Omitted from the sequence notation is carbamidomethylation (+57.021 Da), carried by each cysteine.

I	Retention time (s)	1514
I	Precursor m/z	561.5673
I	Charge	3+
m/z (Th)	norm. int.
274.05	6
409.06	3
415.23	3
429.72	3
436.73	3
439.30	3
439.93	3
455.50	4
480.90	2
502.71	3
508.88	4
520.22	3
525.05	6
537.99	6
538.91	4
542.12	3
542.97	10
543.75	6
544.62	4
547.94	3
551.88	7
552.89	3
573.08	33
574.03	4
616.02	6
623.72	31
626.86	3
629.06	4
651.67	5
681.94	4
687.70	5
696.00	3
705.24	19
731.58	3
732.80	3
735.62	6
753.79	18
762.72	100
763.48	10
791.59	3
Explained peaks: {"y7^2": 439.30, "y10^2": 573.08, "y11^2": 623.72, "y12^2": 705.24, "y13^2": 762.72, "b3": 274.05, "y13-18^2": 753.79, "b5-18": 520.22}
First choice: SADYTGPNMDDFGHR (90%)
Elemental formula: C70H99N21O26S; Precursor mass error: +0.6 ppm; Bonds covered: 5 of 14; From protein: Thymidylate synthase (thyA, A0A2T5IKT4); Residues: 92-106; Organism: Trichococcus patagoniensis

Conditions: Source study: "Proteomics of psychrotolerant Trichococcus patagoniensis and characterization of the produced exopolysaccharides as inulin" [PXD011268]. Organism: Trichococcus patagoniensis. Experimental condition: strain: DSM 18806T; material: cells; treatment: growth at 30 °C; extract: French press lysate, in-gel tryptic digest; fraction: gel slice c. For digestion, trypsin was used. Peptides were fragmented with CID and the spectra were recorded on LTQ Orbitrap. Fragment tolerance: 0.5 m/z.